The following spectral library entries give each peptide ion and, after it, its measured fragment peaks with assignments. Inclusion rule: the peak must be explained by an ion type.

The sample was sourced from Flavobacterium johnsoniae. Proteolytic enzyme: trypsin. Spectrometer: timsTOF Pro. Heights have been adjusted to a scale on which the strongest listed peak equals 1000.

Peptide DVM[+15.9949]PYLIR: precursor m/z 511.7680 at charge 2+
661.403[1000] <y5>
808.439[212] <y6>
564.356[80] <y4>
479.770[61] <parent-CH4SO++>
288.205[56] <y2>
Certainty: good

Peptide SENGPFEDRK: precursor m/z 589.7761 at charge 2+
1178.544[1000] <parent>
962.465[179] <y8>
791.406[118] <y6>
848.431[65] <y7>
473.226[53] <y8-NH3++>
424.715[43] <y7++>
547.281[35] <y4>
388.146[24] <b4>
418.237[24] <y3>
580.774[23] <parent-H2O++>
303.211[17] <y2>
537.754[14] <y9-NH3++>
694.344[13] <y5>
Certainty: firm